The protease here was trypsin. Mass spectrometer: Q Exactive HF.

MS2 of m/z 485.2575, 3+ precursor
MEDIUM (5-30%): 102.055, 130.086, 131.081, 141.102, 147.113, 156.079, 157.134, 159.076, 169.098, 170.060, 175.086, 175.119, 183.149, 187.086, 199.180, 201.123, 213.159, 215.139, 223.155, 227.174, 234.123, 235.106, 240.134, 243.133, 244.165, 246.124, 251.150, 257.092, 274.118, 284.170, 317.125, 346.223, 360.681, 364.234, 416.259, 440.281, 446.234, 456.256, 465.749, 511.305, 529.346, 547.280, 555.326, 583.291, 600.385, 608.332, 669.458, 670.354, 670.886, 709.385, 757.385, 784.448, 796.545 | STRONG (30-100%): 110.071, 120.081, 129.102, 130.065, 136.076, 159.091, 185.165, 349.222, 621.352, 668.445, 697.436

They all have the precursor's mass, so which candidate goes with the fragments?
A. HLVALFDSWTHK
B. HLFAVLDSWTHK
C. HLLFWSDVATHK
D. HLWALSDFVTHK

Option C. b and y ions matched: 3 for A, 3 for B, 9 for C and 4 for D.

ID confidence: almost certain, 99%
Peak labels: 147.11 (y1), 284.17 (y2), 456.26 (y4), 555.33 (y5), 670.35 (y6), 757.39 (y7), 251.15 (b2), 364.23 (b3), 511.31 (b4), 129.10 (y1-H2O), 130.09 (y1-NH3), 346.22 (b3-H2O), 223.16 (a2), 110.07 (imm. H), 120.08 (imm. F), 159.09 (imm. W)